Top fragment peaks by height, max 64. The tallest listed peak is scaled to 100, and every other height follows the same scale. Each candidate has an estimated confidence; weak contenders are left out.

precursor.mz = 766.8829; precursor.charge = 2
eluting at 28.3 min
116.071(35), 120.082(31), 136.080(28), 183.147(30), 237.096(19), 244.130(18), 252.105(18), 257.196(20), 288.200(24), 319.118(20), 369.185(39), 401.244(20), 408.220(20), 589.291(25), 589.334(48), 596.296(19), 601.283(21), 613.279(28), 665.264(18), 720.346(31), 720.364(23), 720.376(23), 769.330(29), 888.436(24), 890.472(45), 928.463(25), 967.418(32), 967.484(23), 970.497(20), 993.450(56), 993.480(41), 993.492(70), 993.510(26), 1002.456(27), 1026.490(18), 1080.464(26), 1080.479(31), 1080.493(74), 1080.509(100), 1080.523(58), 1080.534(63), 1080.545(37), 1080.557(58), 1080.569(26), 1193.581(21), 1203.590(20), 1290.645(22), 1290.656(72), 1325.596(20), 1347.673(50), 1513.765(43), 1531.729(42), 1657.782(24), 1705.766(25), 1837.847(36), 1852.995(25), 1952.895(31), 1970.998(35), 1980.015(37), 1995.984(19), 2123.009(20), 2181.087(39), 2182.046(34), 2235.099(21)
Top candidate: ANGPISCGIMATERL, 0.99
PTMs: none
Formula: C63H109N19O21S2
Monoisotopic mass: 1531.7487 Da
Matched intensity: 19%
Backbone bonds with an ion: 9 of 14
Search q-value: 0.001
From protein: Cathepsin Z (CTSZ, Q9UBR2)
Protein's organism: Homo sapiens
Precursor neutral mass: 1531.751 Da
Peak annotations:
288.20	y(2)
408.22	y(7)-H2O++
589.33	y(5)
720.38	y(6)
890.47	y(8)
993.48	y(9)
1080.52	y(10)
1193.58	y(11)
1290.66	y(12)
1347.67	y(13)

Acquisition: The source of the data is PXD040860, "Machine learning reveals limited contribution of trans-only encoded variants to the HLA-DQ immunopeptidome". organism=Homo sapiens. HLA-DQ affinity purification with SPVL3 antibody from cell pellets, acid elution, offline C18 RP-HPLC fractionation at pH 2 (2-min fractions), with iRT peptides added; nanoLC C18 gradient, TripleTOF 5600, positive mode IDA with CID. Prep note: protease digestion skipped. Analysis was carried out on TripleTOF 5600.